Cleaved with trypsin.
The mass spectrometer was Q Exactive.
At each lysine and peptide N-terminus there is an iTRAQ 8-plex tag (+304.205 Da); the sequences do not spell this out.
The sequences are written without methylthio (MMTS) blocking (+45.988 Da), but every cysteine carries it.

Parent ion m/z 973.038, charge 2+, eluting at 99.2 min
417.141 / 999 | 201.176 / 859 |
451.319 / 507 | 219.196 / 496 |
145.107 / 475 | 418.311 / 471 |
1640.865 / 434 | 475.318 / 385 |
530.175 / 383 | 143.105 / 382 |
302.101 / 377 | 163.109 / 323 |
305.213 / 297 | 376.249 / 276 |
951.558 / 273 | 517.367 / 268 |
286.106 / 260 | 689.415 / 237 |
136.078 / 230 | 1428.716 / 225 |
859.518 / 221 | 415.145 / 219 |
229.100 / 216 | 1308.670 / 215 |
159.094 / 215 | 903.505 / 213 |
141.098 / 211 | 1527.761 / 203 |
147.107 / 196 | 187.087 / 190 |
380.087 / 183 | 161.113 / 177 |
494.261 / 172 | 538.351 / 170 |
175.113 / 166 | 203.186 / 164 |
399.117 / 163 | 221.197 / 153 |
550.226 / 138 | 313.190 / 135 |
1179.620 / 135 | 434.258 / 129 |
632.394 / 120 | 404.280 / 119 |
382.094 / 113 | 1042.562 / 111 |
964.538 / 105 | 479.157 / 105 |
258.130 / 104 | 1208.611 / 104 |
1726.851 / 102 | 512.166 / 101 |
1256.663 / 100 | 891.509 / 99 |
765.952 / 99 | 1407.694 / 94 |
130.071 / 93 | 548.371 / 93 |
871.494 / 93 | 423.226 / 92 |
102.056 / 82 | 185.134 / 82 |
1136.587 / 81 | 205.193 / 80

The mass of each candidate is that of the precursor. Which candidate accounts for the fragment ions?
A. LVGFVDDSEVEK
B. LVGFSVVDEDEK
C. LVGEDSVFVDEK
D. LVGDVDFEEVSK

The peptide is LVGDVDFEEVSK (D). Looking at matched b and y ions, we get 4 for A, 4 for B, 4 for C and 11 for D.

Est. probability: 99%
Interpreted peaks: 102.056 -> imm(E) | 305.213 -> cleaved tag | 451.319 -> y1+ | 517.367 -> b2+ | 538.351 -> y2+ | 689.415 -> b4+ | 903.505 -> b6+ | 964.538 -> prec-NH3++ | 1042.562 -> y6+ | 1179.620 -> b8+ | 1256.663 -> y8+ | 1308.670 -> b9+ | 1428.716 -> y10+ | 1527.761 -> y11+